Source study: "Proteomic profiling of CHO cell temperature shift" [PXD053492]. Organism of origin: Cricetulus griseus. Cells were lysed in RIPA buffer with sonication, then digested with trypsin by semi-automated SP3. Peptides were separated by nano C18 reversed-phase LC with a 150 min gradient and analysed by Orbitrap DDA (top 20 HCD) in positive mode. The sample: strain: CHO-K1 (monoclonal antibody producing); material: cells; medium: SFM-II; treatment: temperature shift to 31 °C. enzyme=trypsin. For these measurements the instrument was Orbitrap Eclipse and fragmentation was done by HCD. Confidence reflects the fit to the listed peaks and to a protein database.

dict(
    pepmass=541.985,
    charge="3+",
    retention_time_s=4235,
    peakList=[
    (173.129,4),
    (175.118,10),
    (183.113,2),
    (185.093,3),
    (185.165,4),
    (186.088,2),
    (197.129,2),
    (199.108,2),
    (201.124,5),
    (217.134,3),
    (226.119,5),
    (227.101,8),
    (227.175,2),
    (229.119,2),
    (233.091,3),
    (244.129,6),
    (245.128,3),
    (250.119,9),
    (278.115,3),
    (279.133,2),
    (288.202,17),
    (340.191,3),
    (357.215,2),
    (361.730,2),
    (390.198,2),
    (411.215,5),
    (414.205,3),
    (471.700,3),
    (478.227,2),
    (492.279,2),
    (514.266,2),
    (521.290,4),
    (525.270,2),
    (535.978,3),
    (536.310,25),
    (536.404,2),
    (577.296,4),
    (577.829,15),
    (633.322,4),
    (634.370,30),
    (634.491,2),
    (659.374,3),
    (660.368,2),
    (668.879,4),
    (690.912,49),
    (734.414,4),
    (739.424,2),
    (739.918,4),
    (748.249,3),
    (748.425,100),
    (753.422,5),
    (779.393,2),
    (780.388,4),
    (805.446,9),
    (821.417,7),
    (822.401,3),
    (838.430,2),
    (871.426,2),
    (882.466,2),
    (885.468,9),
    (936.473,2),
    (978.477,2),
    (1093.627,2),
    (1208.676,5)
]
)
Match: KDILLRPELEELR (confidence 99%)
Modified residues: none
Elemental formula: C72H126N20O22
Calculated mass: 1622.9356 Da
Intensity explained: 71%
Cleavages seen: 9 of 12
Measured neutral mass: 1622.933 Da
Termini: one end was not made by the enzyme
Order not shown by the fragments: P7-E8, L9-E11
Fragment ions:
- 175.118: y1
- 201.124: int. DI-CO
- 226.119: b2-H2O
- 227.101: b2-NH3
- 227.175: int. IL
- 229.119: int. DI
- 244.129: b2
- 288.202: y2
- 340.191: b3-NH3
- 357.215: b3
- 361.730: b6-NH3++
- 521.290: y8++
- 535.978: p-H2O+++
- 536.310: p-NH3+++
- 577.829: y9++
- 634.370: y10++
- 659.374: y5
- 660.368: b11-NH3++
- 668.879: b11++
- 690.912: y11++
- 739.424: y12-H2O++
- 739.918: y12-NH3++
- 748.425: y12++
- 885.468: y7